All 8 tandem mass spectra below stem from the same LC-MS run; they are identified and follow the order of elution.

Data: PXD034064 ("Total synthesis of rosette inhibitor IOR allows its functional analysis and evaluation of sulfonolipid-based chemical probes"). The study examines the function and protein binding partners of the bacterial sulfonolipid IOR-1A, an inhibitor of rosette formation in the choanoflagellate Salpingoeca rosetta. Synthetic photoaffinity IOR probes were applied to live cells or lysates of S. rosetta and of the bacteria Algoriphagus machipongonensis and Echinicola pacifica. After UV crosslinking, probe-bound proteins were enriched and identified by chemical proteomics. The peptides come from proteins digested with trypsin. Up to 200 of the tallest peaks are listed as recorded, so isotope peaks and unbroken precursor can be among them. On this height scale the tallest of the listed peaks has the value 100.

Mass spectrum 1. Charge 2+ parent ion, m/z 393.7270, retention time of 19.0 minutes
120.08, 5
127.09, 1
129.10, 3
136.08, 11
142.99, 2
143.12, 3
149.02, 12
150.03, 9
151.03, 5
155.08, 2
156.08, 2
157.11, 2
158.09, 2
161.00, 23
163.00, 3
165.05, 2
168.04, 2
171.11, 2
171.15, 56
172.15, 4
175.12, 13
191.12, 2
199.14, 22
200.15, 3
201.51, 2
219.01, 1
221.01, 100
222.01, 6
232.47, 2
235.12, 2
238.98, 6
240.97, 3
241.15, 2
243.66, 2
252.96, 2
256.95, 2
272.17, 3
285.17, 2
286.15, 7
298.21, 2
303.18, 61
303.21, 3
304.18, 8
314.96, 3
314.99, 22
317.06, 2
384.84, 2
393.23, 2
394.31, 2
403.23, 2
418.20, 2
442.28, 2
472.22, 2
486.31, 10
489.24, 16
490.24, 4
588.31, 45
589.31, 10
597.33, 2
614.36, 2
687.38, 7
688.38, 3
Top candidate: VVVADQR
Probability correct: 99%
Backbone bonds with an ion: 6 of 6
Fragment annotation: internal VA-CO at 143.12, y1-H2O at 157.11, y1-NH3 at 158.09, internal VA at 171.11, a2 at 171.15, a2 iso1 at 172.15, y1 at 175.12, b2 at 199.14, b2 iso1 at 200.15, y2-H2O at 285.17, y2-NH3 at 286.15, b3 at 298.21, y2 at 303.18, y2 iso1 at 304.18, y3 at 418.20, y4-NH3 at 472.22, y4 at 489.24, y4 iso1 at 490.24, y5 at 588.31, y5 iso1 at 589.31, y6 at 687.38, y6 iso1 at 688.38

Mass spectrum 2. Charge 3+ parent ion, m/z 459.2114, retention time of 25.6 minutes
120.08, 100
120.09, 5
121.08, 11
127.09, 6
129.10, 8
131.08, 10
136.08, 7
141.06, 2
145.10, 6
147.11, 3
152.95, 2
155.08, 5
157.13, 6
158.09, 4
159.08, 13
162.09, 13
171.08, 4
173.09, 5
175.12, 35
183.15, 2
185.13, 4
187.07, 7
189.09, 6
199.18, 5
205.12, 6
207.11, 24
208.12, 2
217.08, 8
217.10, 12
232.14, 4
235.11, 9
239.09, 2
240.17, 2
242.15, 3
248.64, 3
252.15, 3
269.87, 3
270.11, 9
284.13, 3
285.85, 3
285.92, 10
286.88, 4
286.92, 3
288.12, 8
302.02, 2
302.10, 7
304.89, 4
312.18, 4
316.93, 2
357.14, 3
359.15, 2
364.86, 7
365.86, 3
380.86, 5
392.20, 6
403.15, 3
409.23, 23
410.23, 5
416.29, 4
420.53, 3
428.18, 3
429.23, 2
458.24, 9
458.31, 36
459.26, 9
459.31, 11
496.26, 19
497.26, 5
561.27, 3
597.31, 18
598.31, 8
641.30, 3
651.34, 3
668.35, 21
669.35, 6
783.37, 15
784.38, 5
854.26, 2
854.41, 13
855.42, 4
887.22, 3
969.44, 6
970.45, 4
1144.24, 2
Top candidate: FSATDADATSPHR
Probability correct: 99%
Backbone bonds with an ion: 10 of 12
Fragment annotation: imm. F at 120.08, imm. F iso1 at 121.08, internal SA-CO at 131.08, internal SA-H2O at 141.06, internal AT-CO at 145.10, internal AT-H2O at 155.08, y1-NH3 at 158.09, internal SA at 159.08, internal TS-H2O at 171.08, internal AT at 173.09, y1 at 175.12, internal DA at 187.07, internal TS at 189.09, y3(2+) at 205.12, a2 at 207.11, a2 iso1 at 208.12, internal TD at 217.08, b2-H2O at 217.10, b2 at 235.11, y4(2+) at 248.64, internal ATD-H2O at 270.11, internal ATD at 288.12, internal DAD at 302.10, y2 at 312.18, y3-NH3 at 392.20, internal TDAD at 403.15, y3 at 409.23, y3 iso1 at 410.23, y4 at 496.26, y4 iso1 at 497.26, y5 at 597.31, y5 iso1 at 598.31, y6 at 668.35, y6 iso1 at 669.35, y7 at 783.37, y8 at 854.41, y9 at 969.44

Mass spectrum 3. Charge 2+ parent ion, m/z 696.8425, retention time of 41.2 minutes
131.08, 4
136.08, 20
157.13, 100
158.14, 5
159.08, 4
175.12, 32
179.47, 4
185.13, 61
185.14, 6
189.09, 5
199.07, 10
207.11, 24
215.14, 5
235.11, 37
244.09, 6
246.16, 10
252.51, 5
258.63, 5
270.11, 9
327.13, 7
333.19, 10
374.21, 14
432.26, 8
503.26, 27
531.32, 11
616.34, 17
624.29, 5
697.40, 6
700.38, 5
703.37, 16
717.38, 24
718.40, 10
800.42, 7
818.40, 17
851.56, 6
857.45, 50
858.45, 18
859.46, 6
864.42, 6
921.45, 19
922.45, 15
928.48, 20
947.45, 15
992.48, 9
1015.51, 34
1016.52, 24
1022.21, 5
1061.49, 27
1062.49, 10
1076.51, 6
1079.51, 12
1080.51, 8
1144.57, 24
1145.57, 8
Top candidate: ALESAGM[+15.9949]TLEQAR
Probability correct: 99%
Backbone bonds with an ion: 11 of 12
Fragment annotation: internal SA-CO at 131.08, a2 at 157.13, a2 iso1 at 158.14, internal SA at 159.08, y1 at 175.12, b2 at 185.13, internal TL at 215.14, y2 at 246.16, y3 at 374.21, y4 at 503.26, y5 at 616.34, y6 at 717.38, y8-CH4SO at 857.45, y8-CH4SO iso1 at 858.45, y7 at 864.42, y8 at 921.45, y8 iso1 at 922.45, y9-CH4SO at 928.48, y9 at 992.48, y10-CH4SO at 1015.51, y10-CH4SO iso1 at 1016.52, y10-H2O at 1061.49, y10-H2O iso1 at 1062.49, y10 at 1079.51, y10 iso1 at 1080.51
Further peaks fit a co-eluting peptide: YAVNEDGDVVASR [z=2] - b2 at 235.11, y3 at 333.19, y4 at 432.26, y5 at 531.32, y7 at 703.37, y8 at 818.40, y9 at 947.45

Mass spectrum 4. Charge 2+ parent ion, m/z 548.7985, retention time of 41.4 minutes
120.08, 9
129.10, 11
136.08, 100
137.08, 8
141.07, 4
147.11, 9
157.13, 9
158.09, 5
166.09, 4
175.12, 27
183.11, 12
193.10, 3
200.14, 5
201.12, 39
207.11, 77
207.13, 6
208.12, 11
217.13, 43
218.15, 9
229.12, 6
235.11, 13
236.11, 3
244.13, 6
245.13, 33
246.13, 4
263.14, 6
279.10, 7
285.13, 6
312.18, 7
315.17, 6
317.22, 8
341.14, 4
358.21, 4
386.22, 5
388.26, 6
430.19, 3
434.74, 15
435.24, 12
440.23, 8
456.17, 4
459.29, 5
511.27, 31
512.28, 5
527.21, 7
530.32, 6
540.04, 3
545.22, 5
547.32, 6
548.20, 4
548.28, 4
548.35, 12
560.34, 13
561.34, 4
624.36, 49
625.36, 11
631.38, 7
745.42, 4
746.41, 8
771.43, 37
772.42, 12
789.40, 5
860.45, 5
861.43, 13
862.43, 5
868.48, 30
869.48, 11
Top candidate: EVPFIAQHR
Probability correct: 99%
Backbone bonds with an ion: 7 of 8
Fragment annotation: imm. F at 120.08, y1-NH3 at 158.09, y1 at 175.12, a2 at 201.12, b2 at 229.12, y2 at 312.18, internal PFI at 358.21, y6(2+) at 386.22, y7(2+) at 434.74, y7(2+) iso1 at 435.24, y3 at 440.23, y4 at 511.27, y4 iso1 at 512.28, y5 at 624.36, y5 iso1 at 625.36, y6 at 771.43, y6 iso1 at 772.42, y7 at 868.48, y7 iso1 at 869.48

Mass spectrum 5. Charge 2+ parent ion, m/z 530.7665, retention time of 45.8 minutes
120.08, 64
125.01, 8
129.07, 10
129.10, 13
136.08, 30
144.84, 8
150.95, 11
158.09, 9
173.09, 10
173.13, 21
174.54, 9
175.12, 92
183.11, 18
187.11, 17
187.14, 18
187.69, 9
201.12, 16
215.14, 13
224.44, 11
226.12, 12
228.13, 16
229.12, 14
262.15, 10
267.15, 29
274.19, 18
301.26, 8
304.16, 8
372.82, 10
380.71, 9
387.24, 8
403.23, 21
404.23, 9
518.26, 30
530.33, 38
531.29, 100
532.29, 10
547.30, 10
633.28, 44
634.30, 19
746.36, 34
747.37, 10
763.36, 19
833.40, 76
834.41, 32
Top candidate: AGVSLDDVER
Probability correct: 99%
Backbone bonds with an ion: 8 of 9
Fragment annotation: b2 at 129.07, y1-NH3 at 158.09, internal SL-CO at 173.13, y1 at 175.12, internal SL-H2O at 183.11, internal VS at 187.11, internal SL at 201.12, b3 at 228.13, internal LD at 229.12, y2 at 304.16, y3 at 403.23, y3 iso1 at 404.23, y4 at 518.26, y5 at 633.28, y6 at 746.36, y6 iso1 at 747.37, y7 at 833.40, y7 iso1 at 834.41

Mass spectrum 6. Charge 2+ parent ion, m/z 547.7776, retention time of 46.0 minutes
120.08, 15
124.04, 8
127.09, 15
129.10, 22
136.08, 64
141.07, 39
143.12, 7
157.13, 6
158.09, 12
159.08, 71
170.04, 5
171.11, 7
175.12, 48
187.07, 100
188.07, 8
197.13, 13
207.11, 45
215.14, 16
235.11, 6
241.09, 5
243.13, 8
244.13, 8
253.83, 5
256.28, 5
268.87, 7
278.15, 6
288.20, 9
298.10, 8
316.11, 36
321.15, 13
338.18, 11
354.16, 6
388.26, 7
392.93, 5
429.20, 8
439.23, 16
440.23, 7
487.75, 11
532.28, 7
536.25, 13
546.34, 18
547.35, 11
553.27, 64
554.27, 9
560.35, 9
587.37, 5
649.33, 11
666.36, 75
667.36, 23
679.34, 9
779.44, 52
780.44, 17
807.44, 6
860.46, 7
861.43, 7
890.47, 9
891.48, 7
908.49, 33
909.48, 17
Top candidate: GEELLNTYR
Probability correct: 99%
Backbone bonds with an ion: 7 of 8
Fragment annotation: imm. Y at 136.08, y1-NH3 at 158.09, a2 at 159.08, y1 at 175.12, b2 at 187.07, b2 iso1 at 188.07, internal EL-CO at 215.14, internal EL at 243.13, b3-H2O at 298.10, b3 at 316.11, y2-NH3 at 321.15, y2 at 338.18, b4 at 429.20, y3 at 439.23, y3 iso1 at 440.23, y4-NH3 at 536.25, y4 at 553.27, y4 iso1 at 554.27, y5-NH3 at 649.33, y5 at 666.36, y5 iso1 at 667.36, y6 at 779.44, y6 iso1 at 780.44, y7-H2O at 890.47, y7-H2O iso1 at 891.48, y7 at 908.49, y7 iso1 at 909.48

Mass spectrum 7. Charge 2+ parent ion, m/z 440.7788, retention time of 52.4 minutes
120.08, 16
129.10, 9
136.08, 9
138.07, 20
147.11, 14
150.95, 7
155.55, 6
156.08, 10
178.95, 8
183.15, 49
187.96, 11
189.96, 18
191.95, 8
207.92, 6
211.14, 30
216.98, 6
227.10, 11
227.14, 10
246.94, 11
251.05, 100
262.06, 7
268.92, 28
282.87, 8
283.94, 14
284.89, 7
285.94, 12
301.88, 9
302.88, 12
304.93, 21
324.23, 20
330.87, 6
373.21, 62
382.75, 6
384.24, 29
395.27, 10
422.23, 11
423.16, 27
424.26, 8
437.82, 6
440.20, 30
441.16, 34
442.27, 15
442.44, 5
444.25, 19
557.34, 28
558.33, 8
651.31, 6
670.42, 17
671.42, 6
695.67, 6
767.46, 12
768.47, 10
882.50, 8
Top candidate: IPLLAPEK
Probability correct: 99%
Backbone bonds with an ion: 6 of 7
Fragment annotation: y1-H2O at 129.10, y1 at 147.11, a2 at 183.15, b2 at 211.14, b3 at 324.23, y3 at 373.21, y7(2+) at 384.24, internal PLLA at 395.27, y4 at 444.25, y5 at 557.34, y6 at 670.42, y6 iso1 at 671.42, y7 at 767.46, y7 iso1 at 768.47

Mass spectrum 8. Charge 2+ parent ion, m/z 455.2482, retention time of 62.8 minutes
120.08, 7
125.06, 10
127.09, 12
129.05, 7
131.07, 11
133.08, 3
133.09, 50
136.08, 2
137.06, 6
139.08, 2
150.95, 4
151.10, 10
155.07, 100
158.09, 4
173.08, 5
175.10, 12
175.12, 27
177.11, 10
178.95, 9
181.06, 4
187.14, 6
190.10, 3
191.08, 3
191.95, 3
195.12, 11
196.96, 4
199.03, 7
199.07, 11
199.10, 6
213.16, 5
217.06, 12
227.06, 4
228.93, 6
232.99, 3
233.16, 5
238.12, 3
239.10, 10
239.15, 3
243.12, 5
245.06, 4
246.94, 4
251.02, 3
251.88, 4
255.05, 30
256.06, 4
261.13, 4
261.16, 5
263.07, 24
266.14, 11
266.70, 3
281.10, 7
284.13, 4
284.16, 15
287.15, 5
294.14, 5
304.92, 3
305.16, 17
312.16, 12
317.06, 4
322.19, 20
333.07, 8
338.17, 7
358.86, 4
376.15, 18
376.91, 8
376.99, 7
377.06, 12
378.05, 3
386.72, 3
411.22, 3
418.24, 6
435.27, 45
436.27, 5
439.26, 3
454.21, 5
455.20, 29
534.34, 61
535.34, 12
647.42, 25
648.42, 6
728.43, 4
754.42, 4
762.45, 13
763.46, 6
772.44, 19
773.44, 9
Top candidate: M[+15.9949]DLVLFR
Probability correct: 99%
Backbone bonds with an ion: 6 of 6
Fragment annotation: imm. F at 120.08, y1-NH3 at 158.09, y1 at 175.12, b2-CH4SO at 199.07, b2-H2O at 245.06, b2 at 263.07, y2-NH3 at 305.16, b3-CH4SO at 312.16, y2 at 322.19, b3 at 376.15, y3-NH3 at 418.24, y3 at 435.27, y3 iso1 at 436.27, y4 at 534.34, y4 iso1 at 535.34, y5 at 647.42, y5 iso1 at 648.42, y6 at 762.45, y6 iso1 at 763.46